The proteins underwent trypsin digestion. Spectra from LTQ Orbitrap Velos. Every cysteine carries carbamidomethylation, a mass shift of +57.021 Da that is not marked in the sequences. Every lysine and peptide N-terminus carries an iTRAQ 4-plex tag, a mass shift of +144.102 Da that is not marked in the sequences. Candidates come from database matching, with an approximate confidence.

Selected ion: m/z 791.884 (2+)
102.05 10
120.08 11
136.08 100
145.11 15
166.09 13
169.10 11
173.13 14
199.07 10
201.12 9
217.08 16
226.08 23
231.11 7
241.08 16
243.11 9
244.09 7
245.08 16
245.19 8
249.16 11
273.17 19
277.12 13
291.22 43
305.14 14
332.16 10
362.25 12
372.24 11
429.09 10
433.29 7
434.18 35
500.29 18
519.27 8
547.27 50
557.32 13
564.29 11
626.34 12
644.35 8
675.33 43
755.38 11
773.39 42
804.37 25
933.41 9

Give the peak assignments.
immonium E at 102.05; immonium Y at 136.08; internal EN-H2O at 226.08; internal NQ at 243.11; internal EN at 244.09; y2 at 245.19; b1 at 305.14; b2 at 434.18; a3 at 519.27; b3 at 547.27; b4 at 675.33; b5 at 804.37; b6 at 933.41

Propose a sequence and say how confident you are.
CELQEENQYLI (very strong, 99%)

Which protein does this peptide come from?
DNA ligase 4 (LIG4, P49917), residues 901 to 911.

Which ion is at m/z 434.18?
The peak at m/z 434.18 is b2: the first 2 residues (CE), charge 1+.

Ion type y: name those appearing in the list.
y2.

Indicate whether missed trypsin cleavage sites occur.
None.